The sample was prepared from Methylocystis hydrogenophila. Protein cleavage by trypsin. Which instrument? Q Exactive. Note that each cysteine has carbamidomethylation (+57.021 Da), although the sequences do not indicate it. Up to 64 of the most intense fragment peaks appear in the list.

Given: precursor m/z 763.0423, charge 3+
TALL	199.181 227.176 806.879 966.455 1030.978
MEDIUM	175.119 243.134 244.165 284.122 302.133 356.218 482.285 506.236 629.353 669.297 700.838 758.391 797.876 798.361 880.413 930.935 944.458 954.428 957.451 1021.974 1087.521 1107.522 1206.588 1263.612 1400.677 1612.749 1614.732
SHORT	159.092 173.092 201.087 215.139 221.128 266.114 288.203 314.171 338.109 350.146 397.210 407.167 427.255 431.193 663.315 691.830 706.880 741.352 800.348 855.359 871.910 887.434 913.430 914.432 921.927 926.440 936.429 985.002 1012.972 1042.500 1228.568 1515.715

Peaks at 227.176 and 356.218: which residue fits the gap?
Gap: 129.042 | Match: glutamate (E) | Residue mass: 129.043

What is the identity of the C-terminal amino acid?
R = arginine.

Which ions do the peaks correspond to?
- 175.12: y1 +R
- 288.20: y2 +L
- 482.29: y4 +GH
- 629.35: y5 +F
- 758.39: y6 +E
- 944.46: y8 +GE
- 1107.52: y9 +Y
- 1206.59: y10 +V
- 1263.61: y11 +G
- 1612.75: y14 +PDH
- 806.88: y14++
- 880.41: y15++ +F
- 930.94: y16++ +T
- 966.46: y17++ +A
- 1030.98: y18++ +E
- 1087.52: y19++ +I
- 227.18: b2 +LI
- 356.22: b3 +E
- 427.26: b4 +A
- 1400.68: b13
- 926.44: y8-H2O
- 797.88: y14-H2O++
- 798.36: y14-NH3++
- 921.93: y16-H2O++
- 957.45: y17-H2O++
- 1021.97: y18-H2O++
- 199.18: a2
- 173.09: internal AT
- 201.09: internal EA
- 215.14: internal IE-CO
- 243.13: internal IE
- 284.12: internal EAT-H2O
- 302.13: internal EAT
- 314.17: internal IEA
- 350.15: internal PDH
- 407.17: internal PDHG
- 506.24: internal PDHGV
- 669.30: internal PDHGVY

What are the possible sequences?
1. LIEATFPDHGVYGEEFGHLR: 0.99

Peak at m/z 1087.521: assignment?
The ion y19++ gives the peak at m/z 1087.521; it corresponds to the last 19 residues (IEATFPDHGVYGEEFGHLR), charge 2+.

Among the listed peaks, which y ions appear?
y1, y2, y4, y5, y6, y8, y9, y10, y11, y14, y15, y16, y17, y18 and y19.

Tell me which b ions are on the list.
b2, b3, b4 and b13.